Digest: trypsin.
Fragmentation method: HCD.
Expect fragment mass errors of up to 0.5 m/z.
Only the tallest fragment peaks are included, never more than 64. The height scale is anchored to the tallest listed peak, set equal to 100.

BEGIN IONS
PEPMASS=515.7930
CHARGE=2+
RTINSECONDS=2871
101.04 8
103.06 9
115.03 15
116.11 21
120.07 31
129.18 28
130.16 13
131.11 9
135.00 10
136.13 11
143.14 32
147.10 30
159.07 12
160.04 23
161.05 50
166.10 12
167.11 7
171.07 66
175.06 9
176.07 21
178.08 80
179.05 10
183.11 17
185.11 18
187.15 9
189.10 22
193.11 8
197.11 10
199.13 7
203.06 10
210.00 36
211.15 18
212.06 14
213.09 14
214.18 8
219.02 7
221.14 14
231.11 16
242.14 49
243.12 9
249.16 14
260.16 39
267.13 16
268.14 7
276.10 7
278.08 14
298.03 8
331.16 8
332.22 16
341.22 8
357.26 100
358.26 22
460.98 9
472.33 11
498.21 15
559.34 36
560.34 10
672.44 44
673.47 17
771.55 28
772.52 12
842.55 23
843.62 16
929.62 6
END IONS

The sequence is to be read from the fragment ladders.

Precursor record: m/z 515.7930 | charge 2+ | neutral mass 1029.571 Da.

Take water plus a proton (19.018) as the start and read the y series from the C-terminus:
y1 147.10: +128.08 = K/Q
y3 357.26: +210.16 = possibly L/I + P (order not shown)
y5 559.34: +202.08 = possibly A + M, or D + S, or T + T (order not shown)
y6 672.44: +113.10 = L/I
y7 771.55: +99.11 = V
y8 842.55: +71.00 = A
y9 929.62: +87.07 = S
Mass difference, last y ion to MH+: 100.96 = T

Combined: TSAVL<gap 202.08><gap 210.16>(K/Q). These steps give only the mass of each gap. L is written for L/I.

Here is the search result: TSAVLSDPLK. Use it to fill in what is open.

SD weighs 202.059, for the gap of 202.08.
PL weighs 210.137, for the gap of 210.16.
Total: 1029.571 Da calculated, 1029.571 Da from the precursor.

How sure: 0.99
Assigned peaks: {"y1": 147.10, "y3": 357.26, "y5": 559.34, "y6": 672.44, "y7": 771.55, "y8": 842.55, "y9": 929.62, "b2": 189.10, "y1-18": 129.18, "b2-18": 171.07, "b4-18": 341.22, "a2": 161.05, "a4": 331.16, "b3-18 or y2-18": 242.14, "b3 or y2": 260.16, "y4 or b5": 472.33, "y3 iso1": 358.26, "y5 iso1": 560.34, "y6 iso1": 673.47, "y7 iso1": 772.52, "y8 iso1": 843.62}